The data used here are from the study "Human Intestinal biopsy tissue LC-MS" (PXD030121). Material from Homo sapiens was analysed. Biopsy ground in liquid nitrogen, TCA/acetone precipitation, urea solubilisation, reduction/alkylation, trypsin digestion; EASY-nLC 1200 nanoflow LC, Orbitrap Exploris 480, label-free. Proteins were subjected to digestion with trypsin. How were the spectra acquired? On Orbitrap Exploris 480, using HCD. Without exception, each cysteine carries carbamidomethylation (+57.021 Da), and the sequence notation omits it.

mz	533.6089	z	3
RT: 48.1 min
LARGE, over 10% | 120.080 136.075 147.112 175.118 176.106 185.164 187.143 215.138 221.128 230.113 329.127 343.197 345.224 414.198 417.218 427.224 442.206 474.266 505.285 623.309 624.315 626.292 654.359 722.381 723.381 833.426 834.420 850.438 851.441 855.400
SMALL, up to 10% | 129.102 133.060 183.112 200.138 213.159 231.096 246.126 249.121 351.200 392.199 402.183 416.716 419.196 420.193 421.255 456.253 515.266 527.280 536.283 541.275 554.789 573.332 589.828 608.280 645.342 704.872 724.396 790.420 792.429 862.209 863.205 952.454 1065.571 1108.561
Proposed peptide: unassigned